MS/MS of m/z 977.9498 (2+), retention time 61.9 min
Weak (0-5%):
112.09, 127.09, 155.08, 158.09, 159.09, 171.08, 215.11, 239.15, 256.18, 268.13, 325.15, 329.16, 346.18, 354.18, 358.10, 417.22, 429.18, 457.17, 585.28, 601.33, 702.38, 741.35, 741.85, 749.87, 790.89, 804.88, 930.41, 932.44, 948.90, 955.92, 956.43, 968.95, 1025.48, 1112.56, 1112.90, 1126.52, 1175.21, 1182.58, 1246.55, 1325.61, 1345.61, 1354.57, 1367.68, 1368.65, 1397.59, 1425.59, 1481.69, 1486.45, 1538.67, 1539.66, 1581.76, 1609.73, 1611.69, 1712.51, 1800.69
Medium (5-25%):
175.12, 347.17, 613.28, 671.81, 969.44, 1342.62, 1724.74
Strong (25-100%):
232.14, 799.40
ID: C[Pyro-carbamidomethyl]VDVRPGYC[Carbamidomethyl]YTALANGR
Estimated probability: 70%
Peak identities:
m/z 175.12: y1 +R
m/z 232.14: y2 +G
m/z 346.18: y3 +N
m/z 417.22: y4 +A
m/z 702.38: y7 +TAL
m/z 1025.48: y9 +C[Carbamidomethyl]Y
m/z 1342.62: y12 +PGY
m/z 671.81: y12 2+
m/z 749.87: y13 2+ +R
m/z 799.40: y14 2+ +V
m/z 358.10: b3 +C[Pyro-carbamidomethyl]VD
m/z 457.17: b4 +V
m/z 613.28: b5 +R
m/z 930.41: b8 +PGY
m/z 1354.57: b11 +C[Carbamidomethyl]YT
m/z 1425.59: b12 +A
m/z 1538.67: b13 +L
m/z 1609.73: b14 +A
m/z 158.09: y1-NH3
m/z 215.11: y2-NH3
m/z 329.16: y3-NH3
m/z 1481.69: y13-NH3
m/z 741.35: y13-NH3 2+
m/z 790.89: y14-NH3 2+
m/z 429.18: a4
m/z 585.28: a5
m/z 1397.59: a12
m/z 968.95: p-H2O 2+
m/z 969.44: p-NH3 2+
m/z 127.09: internal PG-CO
m/z 155.08: internal PG
m/z 256.18: internal VR
m/z 112.09: imm. R-NH3
m/z 741.85: y13-NH3 2+ iso1
m/z 1539.66: b13 iso1

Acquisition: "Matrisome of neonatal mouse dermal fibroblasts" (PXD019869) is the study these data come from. The sample derives from Mus musculus. Sample details: material: extracellular matrix deposited by neonatal dermal fibroblasts; genotype: Spag17 heterozygous; extract: decellularized matrix, urea solubilized, deglycosylated, Lys-C/trypsin digest. Cleaved with trypsin. Acquisition was done on LTQ Orbitrap Velos.